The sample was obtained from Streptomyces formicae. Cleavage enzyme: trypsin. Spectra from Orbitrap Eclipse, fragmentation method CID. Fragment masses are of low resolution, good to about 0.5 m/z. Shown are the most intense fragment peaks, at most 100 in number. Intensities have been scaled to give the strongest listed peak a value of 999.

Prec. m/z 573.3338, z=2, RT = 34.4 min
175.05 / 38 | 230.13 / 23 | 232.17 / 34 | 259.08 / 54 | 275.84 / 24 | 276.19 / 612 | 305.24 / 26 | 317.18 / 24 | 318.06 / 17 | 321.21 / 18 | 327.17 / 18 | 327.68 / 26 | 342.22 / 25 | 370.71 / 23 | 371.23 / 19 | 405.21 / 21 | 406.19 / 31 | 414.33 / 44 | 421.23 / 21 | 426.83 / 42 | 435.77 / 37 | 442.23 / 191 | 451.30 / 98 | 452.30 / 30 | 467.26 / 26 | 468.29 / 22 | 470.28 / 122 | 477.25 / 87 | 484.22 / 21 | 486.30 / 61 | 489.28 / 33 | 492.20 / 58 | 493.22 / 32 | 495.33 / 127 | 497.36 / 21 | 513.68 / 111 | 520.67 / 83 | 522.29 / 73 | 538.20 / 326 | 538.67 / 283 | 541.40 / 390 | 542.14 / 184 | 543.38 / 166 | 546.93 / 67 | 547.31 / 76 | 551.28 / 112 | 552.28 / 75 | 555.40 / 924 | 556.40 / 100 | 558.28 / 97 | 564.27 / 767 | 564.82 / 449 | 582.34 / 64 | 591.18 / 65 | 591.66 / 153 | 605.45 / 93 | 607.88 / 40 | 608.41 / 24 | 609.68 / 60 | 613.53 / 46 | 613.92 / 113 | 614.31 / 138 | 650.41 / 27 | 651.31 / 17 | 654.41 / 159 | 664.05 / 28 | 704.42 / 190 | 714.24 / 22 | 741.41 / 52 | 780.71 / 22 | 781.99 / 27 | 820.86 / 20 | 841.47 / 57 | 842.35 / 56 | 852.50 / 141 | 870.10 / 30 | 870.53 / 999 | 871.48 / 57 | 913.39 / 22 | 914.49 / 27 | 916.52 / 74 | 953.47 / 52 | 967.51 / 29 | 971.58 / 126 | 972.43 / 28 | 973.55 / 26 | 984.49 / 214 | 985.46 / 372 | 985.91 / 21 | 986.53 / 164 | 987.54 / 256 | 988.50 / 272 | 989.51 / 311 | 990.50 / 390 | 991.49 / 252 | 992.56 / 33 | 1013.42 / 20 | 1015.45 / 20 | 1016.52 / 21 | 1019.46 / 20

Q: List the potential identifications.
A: [TMTpro]-HVISETR [confident]

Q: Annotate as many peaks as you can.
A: 175.05 = y1+, 276.19 = y2+, 405.21 = y3+, 492.20 = y4+, 605.45 = y5+, 704.42 = y6+, 442.23 = b1+, 541.40 = b2+, 654.41 = b3+, 741.41 = b4+, 870.53 = b5+, 971.58 = b6+, 852.50 = b5-H2O+, 953.47 = b6-H2O+, 414.33 = a1+, 564.27 = precursor-H2O++, 871.48 = b5+ M+1, 972.43 = b6+ M+1

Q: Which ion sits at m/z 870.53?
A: Assignment for m/z 870.53: b5+, i.e. the first 5 residues (HVISE), charge 1+.

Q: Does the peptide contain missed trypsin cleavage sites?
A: No site was missed.

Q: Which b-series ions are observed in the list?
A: b1, b2, b3, b4, b5 and b6.